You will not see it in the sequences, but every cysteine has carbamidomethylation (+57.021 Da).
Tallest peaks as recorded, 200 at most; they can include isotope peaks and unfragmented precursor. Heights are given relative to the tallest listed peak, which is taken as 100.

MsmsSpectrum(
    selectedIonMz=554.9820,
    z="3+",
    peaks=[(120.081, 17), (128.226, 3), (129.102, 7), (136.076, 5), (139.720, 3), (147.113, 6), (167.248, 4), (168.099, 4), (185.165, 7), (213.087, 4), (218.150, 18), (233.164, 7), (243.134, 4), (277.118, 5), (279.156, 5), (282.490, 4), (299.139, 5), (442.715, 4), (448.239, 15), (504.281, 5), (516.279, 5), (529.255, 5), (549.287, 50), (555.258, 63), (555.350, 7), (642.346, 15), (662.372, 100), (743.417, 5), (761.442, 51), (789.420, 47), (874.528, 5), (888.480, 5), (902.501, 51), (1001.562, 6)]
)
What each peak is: 147.113 = y1 +K | 218.150 = y2 +A | 448.239 = y4 +TE | 549.287 = y5 +T | 662.372 = y6 +L | 761.442 = y7 +V | 874.528 = y8 +L | 504.281 = b4 | 789.420 = b7 +DLG | 902.501 = b8 +L | 1001.562 = b9 +V | 129.102 = y1-18 | 233.164 = a2 | 120.081 = imm F
Sequences that fit:
1. IFKDDLGLVLTTEAK (confident, 99%)
Mods: none
Formula: C76H127N17O24
Calculated monoisotopic mass: 1661.9240 Da
Share of listed intensity explained: 70%
Bonds covered: 8 of 14
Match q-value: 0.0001

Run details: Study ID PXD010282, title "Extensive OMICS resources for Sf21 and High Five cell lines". The study covers Spodoptera frugiperda and Trichoplusia ni. Conditions of this sample: strain: High Five; material: cells; extract: tryptic peptides, high pH reversed-phase prefractionated; method: MaxQuant Andromeda peak list, HCD FTMS. Protein cleavage by trypsin. Processing: isotope clusters collapsed and converted to charge 1; other peaks left as measured.